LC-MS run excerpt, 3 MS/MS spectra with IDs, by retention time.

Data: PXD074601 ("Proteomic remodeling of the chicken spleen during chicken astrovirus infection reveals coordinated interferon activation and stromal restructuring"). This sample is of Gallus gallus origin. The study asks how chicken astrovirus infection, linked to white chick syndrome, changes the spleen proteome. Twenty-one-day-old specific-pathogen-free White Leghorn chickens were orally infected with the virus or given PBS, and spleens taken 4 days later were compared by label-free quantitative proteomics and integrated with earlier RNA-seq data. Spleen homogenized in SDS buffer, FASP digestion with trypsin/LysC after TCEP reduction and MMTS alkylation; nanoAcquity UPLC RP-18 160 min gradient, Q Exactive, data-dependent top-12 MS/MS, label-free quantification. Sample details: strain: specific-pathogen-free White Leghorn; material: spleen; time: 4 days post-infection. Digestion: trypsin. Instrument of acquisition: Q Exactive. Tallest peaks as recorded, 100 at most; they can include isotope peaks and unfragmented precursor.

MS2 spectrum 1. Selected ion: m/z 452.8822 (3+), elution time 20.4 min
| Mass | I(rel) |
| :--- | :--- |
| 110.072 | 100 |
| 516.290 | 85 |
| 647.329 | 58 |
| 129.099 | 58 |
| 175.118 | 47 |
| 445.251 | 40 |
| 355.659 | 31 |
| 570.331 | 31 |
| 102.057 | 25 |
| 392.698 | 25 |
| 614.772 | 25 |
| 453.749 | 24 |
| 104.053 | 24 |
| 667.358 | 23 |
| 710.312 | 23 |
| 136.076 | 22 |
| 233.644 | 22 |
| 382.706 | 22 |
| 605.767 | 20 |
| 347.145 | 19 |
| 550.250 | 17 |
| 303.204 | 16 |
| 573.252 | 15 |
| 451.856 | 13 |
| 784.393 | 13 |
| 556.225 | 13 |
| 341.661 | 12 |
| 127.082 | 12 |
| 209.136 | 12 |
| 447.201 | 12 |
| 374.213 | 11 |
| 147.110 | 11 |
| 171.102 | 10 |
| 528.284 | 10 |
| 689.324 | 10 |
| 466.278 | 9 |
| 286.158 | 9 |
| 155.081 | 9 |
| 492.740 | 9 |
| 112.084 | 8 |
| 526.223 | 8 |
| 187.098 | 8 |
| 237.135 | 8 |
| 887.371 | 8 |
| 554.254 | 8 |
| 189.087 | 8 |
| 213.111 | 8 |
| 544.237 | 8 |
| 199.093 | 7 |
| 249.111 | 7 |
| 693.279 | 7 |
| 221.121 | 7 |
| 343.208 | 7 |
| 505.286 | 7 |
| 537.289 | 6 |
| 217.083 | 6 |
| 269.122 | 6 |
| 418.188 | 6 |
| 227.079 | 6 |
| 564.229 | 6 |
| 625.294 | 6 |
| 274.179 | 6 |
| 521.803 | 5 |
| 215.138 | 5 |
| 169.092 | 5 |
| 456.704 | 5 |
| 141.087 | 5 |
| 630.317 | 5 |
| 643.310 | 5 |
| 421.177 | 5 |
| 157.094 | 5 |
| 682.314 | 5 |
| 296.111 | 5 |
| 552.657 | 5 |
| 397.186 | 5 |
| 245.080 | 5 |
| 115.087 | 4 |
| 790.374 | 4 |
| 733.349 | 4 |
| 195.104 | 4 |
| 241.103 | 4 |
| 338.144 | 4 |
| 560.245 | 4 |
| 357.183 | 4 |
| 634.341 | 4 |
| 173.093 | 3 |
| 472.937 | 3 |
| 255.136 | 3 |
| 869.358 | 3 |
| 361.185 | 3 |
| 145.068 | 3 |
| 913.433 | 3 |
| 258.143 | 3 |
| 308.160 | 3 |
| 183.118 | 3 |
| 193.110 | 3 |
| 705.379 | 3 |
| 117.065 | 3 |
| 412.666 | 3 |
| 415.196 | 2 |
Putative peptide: KEDAEHMAAAQR
Certainty: firm
Theoretical neutral mass: 1355.6252 Da | Error: -0.3 ppm | Share of listed intensity explained: 50% | Bond coverage: 10 of 11 | Observed mass: 1355.625 Da
Explained peaks:
- H immonium, 110.07
- y5, 516.29
- y6, 647.33
- y1, 175.12
- y4, 445.25
- b6 2+, 355.66
- y7 2+, 392.70
- y11 2+, 614.77
- M immonium, 104.05
- b6, 710.31
- y11-H2O 2+, 605.77
- b6-NH3 2+, 347.15
- y10 2+, 550.25
- b5, 573.25
- y7, 784.39
- b5-NH3, 556.23
- parent-NH3 3+, 447.20
- y3, 374.21
- y9 2+, 492.74
- b6-NH3, 693.28
- b8 2+, 456.70
- b7 2+, 421.18
- a6, 682.31
- internal AEH, 338.14
- y3-NH3, 357.18
- y8, 913.43
- b2, 258.14
- b7-NH3 2+, 412.67
Another precursor seems to contribute: EEREVEDYKR (3+, m/z 451.55): b3 415.20, y3 466.28, b4 544.24, b7 887.37

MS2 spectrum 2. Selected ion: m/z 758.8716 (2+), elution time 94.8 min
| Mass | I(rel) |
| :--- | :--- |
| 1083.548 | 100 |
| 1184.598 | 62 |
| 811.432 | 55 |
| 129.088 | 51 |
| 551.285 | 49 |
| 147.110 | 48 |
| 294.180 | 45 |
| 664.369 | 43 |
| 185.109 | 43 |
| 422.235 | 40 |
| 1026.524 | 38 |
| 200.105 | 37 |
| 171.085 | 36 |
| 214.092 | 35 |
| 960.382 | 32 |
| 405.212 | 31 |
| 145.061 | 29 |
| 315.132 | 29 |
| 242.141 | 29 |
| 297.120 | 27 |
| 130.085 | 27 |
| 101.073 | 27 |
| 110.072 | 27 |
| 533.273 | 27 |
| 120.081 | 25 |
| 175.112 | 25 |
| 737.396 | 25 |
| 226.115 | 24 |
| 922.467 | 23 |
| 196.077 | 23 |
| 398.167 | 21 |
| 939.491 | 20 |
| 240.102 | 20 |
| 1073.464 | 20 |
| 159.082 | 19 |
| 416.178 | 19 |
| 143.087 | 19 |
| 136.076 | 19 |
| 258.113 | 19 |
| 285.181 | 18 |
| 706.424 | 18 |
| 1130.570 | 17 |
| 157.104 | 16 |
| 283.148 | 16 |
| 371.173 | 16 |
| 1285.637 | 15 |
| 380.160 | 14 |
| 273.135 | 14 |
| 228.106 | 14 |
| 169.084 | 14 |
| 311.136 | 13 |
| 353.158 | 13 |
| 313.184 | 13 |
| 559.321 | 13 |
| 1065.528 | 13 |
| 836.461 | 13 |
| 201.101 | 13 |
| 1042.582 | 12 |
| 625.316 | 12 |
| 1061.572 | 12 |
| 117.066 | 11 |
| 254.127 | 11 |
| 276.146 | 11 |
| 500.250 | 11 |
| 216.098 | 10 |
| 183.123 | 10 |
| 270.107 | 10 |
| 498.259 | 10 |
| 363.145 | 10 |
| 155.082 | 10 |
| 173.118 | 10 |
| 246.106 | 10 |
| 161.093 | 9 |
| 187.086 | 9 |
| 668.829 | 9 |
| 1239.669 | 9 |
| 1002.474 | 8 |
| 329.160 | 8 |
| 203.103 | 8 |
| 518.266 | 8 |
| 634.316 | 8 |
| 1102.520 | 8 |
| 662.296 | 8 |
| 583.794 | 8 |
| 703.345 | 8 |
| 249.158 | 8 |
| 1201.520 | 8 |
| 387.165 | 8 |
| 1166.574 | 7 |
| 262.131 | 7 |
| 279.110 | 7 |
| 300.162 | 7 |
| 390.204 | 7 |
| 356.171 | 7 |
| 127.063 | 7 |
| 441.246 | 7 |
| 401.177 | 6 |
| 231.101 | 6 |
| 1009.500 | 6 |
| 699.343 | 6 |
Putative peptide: GSSTTGSQFLEQFK
Certainty: good
Theoretical neutral mass: 1515.7205 Da | Error: +5.3 ppm | Share of listed intensity explained: 42% | Bond coverage: 12 of 13 | Observed mass: 1515.729 Da
Explained peaks:
- y9, 1083.55
- y10, 1184.60
- y6, 811.43
- y4, 551.29
- y1, 147.11
- y2, 294.18
- y5, 664.37
- y3, 422.24
- y8, 1026.52
- y3-NH3, 405.21
- b2, 145.06
- b4-H2O, 315.13
- y1-NH3, 130.09
- y4-H2O, 533.27
- F immonium, 120.08
- y7-NH3, 922.47
- y7, 939.49
- b5-H2O, 416.18
- y11, 1285.64
- y9-H2O, 1065.53
- a2, 117.07
- internal SQ, 216.10
- internal TGS, 246.11
- internal TT, 203.10
- y11-H2O 2+, 634.32
- y10-H2O 2+, 583.79
- y10-H2O, 1166.57
- internal FLE, 390.20
- y8-NH3, 1009.50

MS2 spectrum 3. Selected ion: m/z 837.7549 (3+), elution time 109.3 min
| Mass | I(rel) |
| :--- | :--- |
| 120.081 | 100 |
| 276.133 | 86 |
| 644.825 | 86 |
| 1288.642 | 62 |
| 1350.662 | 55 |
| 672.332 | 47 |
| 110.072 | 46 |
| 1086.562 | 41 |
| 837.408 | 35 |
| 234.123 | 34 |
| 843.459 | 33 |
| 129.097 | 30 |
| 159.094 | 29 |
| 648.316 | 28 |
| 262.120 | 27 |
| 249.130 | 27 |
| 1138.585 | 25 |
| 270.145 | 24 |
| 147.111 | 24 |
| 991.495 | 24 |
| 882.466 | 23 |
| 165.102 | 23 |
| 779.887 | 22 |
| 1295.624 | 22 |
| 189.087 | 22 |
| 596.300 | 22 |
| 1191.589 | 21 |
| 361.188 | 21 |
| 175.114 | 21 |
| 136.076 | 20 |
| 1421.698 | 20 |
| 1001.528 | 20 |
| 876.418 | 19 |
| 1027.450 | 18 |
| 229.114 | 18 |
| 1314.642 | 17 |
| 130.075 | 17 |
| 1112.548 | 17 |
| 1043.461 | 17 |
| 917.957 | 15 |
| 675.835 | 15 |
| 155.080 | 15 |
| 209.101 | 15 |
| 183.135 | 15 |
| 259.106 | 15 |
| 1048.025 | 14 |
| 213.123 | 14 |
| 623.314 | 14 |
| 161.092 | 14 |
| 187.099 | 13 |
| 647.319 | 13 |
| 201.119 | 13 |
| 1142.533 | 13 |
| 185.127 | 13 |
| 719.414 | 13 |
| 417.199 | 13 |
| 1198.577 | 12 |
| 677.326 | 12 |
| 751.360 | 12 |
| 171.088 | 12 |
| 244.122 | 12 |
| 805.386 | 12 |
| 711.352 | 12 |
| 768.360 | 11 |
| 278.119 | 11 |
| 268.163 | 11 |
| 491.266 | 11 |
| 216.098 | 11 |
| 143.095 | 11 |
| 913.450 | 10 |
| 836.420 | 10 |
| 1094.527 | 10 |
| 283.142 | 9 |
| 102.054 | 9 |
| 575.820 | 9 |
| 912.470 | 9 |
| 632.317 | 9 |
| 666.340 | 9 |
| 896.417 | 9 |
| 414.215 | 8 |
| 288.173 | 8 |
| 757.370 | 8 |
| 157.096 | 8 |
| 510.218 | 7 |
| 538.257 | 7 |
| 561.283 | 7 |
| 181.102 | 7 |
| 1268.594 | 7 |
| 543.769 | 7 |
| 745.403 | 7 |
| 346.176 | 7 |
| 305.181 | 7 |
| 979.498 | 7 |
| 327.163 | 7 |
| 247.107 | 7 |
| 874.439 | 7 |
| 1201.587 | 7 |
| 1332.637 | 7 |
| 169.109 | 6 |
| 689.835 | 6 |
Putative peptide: TSVELFYLHAPDHGTPVEETLR
Certainty: firm
Theoretical neutral mass: 2510.2442 Da | Error: -0.5 ppm | Share of listed intensity explained: 29% | Bond coverage: 11 of 21 | Observed mass: 2510.243 Da
Explained peaks:
- F immonium, 120.08
- y12, 1350.66
- H immonium, 110.07
- y7, 843.46
- y10, 1138.59
- b3-H2O, 270.15
- y17 2+, 991.50
- y14 2+, 779.89
- b2, 189.09
- Y immonium, 136.08
- y13, 1421.70
- y9, 1001.53
- b20 2+, 1112.55
- y16 2+, 917.96
- y12 2+, 675.84
- y18 2+, 1048.03
- a2, 161.09
- b4, 417.20
- y13 2+, 711.35
- E immonium, 102.05
- internal YLH, 414.22
- y10-NH3 2+, 561.28
- b16-H2O 2+, 874.44
- y12-H2O, 1332.64
Another precursor seems to contribute: NFVNNPLAQADWSAK (2+, m/z 837.91): y1 147.11, b2 262.12, y3 305.18, b3 361.19, y6 677.33, y7 805.39, y8 876.42, y10 1086.56, y12 1314.64